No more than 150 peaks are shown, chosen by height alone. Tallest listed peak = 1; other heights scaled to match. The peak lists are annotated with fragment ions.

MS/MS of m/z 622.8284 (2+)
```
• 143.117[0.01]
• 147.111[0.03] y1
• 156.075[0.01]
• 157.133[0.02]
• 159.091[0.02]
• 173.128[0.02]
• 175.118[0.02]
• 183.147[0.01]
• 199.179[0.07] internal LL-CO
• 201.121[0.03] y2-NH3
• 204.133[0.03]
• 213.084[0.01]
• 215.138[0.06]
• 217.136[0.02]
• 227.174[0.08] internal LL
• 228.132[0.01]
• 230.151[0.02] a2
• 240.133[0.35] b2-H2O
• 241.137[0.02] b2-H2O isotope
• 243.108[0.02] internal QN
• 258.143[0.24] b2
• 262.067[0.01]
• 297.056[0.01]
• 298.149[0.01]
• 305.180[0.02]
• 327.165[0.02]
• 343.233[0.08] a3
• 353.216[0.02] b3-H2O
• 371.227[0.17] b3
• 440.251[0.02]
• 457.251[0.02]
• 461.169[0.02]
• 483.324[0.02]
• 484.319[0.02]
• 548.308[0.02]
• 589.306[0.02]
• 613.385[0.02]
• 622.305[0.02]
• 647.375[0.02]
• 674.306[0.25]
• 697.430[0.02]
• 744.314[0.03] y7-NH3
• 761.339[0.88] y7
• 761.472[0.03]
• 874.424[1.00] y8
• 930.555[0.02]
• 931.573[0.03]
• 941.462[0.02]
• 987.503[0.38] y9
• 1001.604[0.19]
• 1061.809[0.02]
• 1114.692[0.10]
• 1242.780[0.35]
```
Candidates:
1. KELLQNADDAK (prob. 0.40)

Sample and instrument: Sample species: Homo sapiens. Sample details: strain: HCT116; material: cells; treatment: doxorubicin and biotin; dose: doxorubicin 1 µM; biotin 50 µM; time: 24 h; medium: McCoy's 5A with dialyzed FBS; extract: streptavidin enrichment of biotinylated proteins. Proteins were proteolysed with trypsin. MS instrument: Q Exactive. Processing: isotope clusters collapsed and converted to charge 1; other peaks left as measured.